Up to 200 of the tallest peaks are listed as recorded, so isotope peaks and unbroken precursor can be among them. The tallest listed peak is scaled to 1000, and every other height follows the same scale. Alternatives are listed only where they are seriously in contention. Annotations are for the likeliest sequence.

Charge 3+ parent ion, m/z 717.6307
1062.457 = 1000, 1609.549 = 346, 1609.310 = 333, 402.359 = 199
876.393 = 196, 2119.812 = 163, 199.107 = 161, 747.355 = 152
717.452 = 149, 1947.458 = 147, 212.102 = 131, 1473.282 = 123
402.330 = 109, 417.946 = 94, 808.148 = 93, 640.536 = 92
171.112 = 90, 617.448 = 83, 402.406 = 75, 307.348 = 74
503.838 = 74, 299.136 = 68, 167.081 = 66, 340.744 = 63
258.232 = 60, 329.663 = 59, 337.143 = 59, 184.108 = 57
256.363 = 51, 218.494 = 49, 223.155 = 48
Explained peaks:
m/z 747.355: y6
m/z 876.393: y7 +E
m/z 1062.457: y9 +GE
m/z 199.107: b2 +TP
m/z 171.112: a2
m/z 299.136: int. PNS
Potential peptides:
#1 TPNSEDDDSKGEEDEDQLK [low]
Precursor neutral mass: 2149.870 Da

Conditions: Biological source: Schistosoma mansoni. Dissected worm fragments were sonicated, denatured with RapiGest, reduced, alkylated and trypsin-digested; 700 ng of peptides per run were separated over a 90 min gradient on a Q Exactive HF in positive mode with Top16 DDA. Conditions of this sample: material: esophageal fragment of adult worm; time: adult, 45 days after mouse infection. Digested with trypsin. Instrument used: Q Exactive HF.